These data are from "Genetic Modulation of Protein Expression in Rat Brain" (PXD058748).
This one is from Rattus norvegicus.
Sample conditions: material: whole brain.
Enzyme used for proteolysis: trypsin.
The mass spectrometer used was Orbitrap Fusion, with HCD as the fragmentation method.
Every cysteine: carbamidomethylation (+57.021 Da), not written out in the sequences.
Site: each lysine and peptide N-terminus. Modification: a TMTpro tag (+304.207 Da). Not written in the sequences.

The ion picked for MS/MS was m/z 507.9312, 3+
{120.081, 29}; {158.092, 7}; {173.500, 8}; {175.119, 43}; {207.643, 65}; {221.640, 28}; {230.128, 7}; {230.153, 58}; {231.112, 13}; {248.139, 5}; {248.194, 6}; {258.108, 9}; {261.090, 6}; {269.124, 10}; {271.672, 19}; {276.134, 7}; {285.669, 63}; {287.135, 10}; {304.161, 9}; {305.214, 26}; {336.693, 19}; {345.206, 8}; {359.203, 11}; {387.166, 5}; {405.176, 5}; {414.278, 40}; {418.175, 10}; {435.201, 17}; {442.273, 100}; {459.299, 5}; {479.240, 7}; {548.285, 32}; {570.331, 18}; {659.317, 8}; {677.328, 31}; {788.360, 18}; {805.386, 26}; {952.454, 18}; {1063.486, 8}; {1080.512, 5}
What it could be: {"HQFQELMER": "secure, 99%"}
Molecular formula: C60[13C]7H105N17[15N]2O19S
Theoretical neutral mass: 1520.7730 Da
Precursor error: -0.8 ppm
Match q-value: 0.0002
Neutral mass: 1520.772 Da
Residues the ladder does not order: none
Fragment ions: 120.08 imm. F; 158.09 y1-NH3; 175.12 y1; 221.64 b1²⁺; 248.14 internal-QF-CO; 258.11 internal-QE; 261.09 internal-ME; 276.13 internal-QF; 285.67 b2²⁺; 287.14 y2-NH3; 304.16 y2; 305.21 cleaved tag; 359.20 b3²⁺; 387.17 internal-FQE-H2O; 405.18 internal-FQE; 414.28 a1; 418.18 y3-NH3; 435.20 y3; 442.27 b1; 479.24 b5-NH3²⁺; 548.29 y4; 570.33 b2; 659.32 y5-H2O; 677.33 y5; 788.36 y6-NH3; 805.39 y6; 952.45 y7; 1063.49 y8-NH3; 1080.51 y8